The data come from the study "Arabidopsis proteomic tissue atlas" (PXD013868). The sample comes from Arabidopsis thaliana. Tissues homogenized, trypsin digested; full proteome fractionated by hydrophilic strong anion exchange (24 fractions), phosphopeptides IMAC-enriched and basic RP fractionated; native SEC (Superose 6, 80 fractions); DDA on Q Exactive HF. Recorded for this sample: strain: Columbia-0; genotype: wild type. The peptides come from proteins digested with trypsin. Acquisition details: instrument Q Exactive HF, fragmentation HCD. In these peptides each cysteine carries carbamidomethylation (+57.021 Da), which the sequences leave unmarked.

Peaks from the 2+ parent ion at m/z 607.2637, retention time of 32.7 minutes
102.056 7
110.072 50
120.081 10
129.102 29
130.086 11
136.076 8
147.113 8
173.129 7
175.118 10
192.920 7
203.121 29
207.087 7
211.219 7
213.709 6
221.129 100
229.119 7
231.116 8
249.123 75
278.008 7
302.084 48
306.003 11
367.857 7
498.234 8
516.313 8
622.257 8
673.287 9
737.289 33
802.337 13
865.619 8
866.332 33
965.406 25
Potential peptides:
  TFVEN(deam)GM(ox)ADGR | almost certain
Modifications: deamidation on N5 and oxidation on M7; Elemental formula: C49H76N14O20S; Calculated mass: 1212.5081 Da; Error: +3.9 ppm; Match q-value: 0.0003; Neutral mass: 1212.513 Da; Order not fixed by the main ion series: T1-F2, G6-G10
Annotation: immonium E (102.06); immonium F (120.08); y1 (175.12); a2 (221.13); int(VE) (229.12); b2-H2O (231.12); b2 (249.12); y6 (622.26); y7-CH4SO (673.29); y7 (737.29); y8-CH4SO (802.34); y8 (866.33); y9 (965.41)